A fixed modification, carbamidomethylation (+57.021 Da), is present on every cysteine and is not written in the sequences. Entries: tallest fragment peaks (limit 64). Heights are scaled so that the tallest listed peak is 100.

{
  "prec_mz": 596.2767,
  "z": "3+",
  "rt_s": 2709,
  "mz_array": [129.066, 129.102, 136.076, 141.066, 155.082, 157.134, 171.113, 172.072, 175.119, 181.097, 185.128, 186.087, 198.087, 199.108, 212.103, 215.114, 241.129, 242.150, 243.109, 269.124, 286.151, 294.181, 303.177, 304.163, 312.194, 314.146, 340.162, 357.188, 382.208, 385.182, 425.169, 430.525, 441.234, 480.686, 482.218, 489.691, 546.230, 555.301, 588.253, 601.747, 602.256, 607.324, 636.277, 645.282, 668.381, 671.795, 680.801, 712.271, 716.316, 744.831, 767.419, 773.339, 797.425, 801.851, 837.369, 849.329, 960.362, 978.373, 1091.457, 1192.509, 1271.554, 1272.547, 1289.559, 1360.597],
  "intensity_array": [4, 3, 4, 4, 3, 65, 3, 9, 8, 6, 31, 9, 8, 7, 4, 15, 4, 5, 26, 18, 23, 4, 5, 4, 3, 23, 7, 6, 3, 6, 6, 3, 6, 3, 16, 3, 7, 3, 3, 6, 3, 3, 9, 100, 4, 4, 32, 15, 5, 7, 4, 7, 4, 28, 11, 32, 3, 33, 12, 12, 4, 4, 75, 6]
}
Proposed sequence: LAGGGAAPTIEHDDFCR 0.99
PTMs: only the fixed ones; Calculated monoisotopic mass: 1785.8104 Da; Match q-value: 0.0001; Protein match: Rhodanese-like domain-containing protein (EHO51_14260, A0A3G8M7Q5); Order taken from the database: F15-C16
Peak annotations: 129.066 -> internal AG | 157.134 -> a2 | 171.113 -> internal PT-CO | 172.072 -> internal GGG | 175.119 -> y1 | 181.097 -> internal PT-H2O | 185.128 -> b2 | 186.087 -> internal AGG | 199.108 -> internal PT | 242.150 -> b3 | 243.109 -> internal AGGG | 294.181 -> internal PTI-H2O | 312.194 -> internal PTI | 425.169 -> y6++ | 441.234 -> internal PTIE | 480.686 -> y7-H2O++ | 482.218 -> y3 | 489.691 -> y7++ | 546.230 -> y8++ | 636.277 -> y10-H2O++ | 645.282 -> y10++ | 671.795 -> y11-H2O++ | 680.801 -> y11++ | 712.271 -> y5 | 716.316 -> y12++ | 744.831 -> y13++ | 773.339 -> y14++ | 801.851 -> y15++ | 837.369 -> y16++ | 849.329 -> y6 | 960.362 -> y7-H2O | 978.373 -> y7 | 1091.457 -> y8 | 1192.509 -> y9 | 1271.554 -> y10-H2O | 1272.547 -> y10-H2O isotope | 1289.559 -> y10 | 1360.597 -> y11

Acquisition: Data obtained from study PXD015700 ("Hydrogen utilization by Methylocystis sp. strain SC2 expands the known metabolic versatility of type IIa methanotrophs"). Sample: Methylocystis hydrogenophila. Cell pellets lysed by sonication in 2% sodium deoxycholate with TCEP at 95 °C, alkylated with iodoacetamide, digested with LysC and trypsin, SDC removed with TFA, C18 desalted; label-free LC-MS/MS on Q Exactive. Conditions of this sample: strain: SC2; material: cells. Proteins were proteolysed with trypsin. Instrument | Q Exactive.